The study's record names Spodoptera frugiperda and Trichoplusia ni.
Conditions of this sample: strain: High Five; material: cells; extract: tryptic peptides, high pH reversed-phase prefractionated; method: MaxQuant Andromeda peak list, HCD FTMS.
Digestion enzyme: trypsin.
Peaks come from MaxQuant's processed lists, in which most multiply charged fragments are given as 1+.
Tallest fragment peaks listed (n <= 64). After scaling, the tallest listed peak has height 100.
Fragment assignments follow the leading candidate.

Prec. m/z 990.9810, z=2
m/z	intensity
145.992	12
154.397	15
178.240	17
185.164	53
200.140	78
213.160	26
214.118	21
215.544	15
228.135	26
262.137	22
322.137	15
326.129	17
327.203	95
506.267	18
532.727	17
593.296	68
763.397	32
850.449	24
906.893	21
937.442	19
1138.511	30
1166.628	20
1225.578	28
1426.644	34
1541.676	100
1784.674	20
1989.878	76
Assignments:
- 262.14: y2
- 506.27: y4
- 593.30: y5
- 763.40: y7
- 850.45: y8
- 1225.58: y12
- 1426.64: y14
- 1541.68: y15
- 213.16: b2
- 327.20: b3
- 185.16: a2
- 200.14: int(NI-CO)
- 214.12: int(VN)
- 228.14: int(NI)
Possible identities:
1. LVNIDSNSNSSSGLSMLDK | 99%
Mods: none
Calculated monoisotopic mass: 1979.9470 Da
Cleavages seen: 10 of 18
Residues the ladder does not order: L1-V2, S6-N7, S8-S11, G13-L14, M16-L17, D18-K19